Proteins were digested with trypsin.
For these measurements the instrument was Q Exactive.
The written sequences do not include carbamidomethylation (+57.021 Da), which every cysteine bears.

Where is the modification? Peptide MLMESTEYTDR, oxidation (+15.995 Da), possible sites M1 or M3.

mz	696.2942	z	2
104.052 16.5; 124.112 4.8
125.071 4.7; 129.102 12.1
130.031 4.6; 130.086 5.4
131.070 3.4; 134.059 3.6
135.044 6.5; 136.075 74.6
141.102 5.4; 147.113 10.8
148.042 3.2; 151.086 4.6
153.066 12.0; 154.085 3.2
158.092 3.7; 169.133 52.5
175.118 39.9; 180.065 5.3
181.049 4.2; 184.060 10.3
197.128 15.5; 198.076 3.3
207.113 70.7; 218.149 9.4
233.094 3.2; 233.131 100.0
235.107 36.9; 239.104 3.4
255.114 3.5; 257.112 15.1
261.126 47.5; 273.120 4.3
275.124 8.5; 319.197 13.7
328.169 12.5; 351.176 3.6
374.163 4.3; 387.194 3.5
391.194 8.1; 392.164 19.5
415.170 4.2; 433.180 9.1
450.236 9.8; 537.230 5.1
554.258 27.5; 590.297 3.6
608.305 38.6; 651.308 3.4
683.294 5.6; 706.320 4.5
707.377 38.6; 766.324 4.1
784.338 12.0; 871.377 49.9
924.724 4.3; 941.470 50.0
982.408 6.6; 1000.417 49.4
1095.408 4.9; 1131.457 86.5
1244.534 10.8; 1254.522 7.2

There is a fit between b2 at 261.126, y9 at 1131.457 and y10 at 1244.534 and M1, and none between b2 at 261.126, y9 at 1131.457 and y10 at 1244.534 and M3. Site: M1. Peptide: M(ox)LMESTEYTDR.

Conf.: 99%
Peaks accounted for: 175.118 = y1 +R; 391.194 = y3 +TD; 554.258 = y4 +Y; 683.294 = y5 +E; 784.338 = y6 +T; 871.377 = y7 +S; 1000.417 = y8 +E; 1131.457 = y9 +M; 1244.534 = y10 +L; 261.126 = b2 +M(ox)L; 392.164 = b3 +M; 158.092 = y1-NH3; 273.120 = y2-NH3; 374.163 = y3-NH3; 537.230 = y4-NH3; 766.324 = y6-H2O; 982.408 = y8-H2O; 197.128 = b2-CH4SO; 328.169 = b3-CH4SO; 233.131 = a2; 104.052 = imm. M; 136.075 = imm. Y